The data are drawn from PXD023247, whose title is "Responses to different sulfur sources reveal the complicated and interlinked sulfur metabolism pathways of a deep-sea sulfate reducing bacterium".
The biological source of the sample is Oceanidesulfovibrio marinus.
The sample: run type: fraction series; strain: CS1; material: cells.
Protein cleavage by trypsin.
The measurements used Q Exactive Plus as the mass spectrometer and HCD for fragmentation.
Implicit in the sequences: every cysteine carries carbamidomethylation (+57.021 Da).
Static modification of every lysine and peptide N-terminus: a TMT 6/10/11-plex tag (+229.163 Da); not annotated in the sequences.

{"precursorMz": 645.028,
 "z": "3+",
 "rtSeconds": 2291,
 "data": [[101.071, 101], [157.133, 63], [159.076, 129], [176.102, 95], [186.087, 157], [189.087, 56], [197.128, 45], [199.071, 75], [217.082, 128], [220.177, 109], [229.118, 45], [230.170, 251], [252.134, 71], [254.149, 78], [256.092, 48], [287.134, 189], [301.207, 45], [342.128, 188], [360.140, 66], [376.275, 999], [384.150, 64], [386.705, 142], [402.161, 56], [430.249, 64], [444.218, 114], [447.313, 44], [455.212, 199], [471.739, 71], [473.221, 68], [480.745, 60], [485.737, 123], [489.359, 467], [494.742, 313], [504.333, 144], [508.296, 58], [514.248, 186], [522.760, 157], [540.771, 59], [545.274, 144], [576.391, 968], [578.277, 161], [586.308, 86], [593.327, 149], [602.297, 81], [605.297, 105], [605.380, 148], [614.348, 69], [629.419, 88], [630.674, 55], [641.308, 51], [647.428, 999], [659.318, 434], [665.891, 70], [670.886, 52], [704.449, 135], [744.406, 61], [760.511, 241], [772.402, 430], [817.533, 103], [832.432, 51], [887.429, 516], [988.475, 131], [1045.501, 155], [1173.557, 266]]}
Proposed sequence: AEDGGLDTGQLASLK
Reliability: 99%
Modified residues: only the fixed ones | Elemental formula: C77[13C]8H143N19[15N]2O29 | Calculated mass: 1932.0570 Da | Share of listed intensity explained: 66% | Backbone bonds with an ion: 14 of 14 | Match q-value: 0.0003 | Observed mass: 1932.062 Da | Stretches of unproven order: none
Peak identities:
y1	376.275
y2	489.359
y3	576.391
y4	647.428
y5	760.511
b1	301.207
b2	430.249
b3	545.274
b4	602.297
b5	659.318
b6	772.402
b7	887.429
b8	988.475
b9	1045.501
b10	1173.557
y4-H2O	629.419
b5-H2O	641.308
a6	744.406
int(TG)	159.076
int(GQ)	186.087
int(DT-CO)	189.087
int(DT-H2O)	199.071
int(DT)	217.082
int(LD)	229.118
int(TGQ)	287.134
int(DTGQ)	402.161
immonium Q	101.071
intact tag	230.170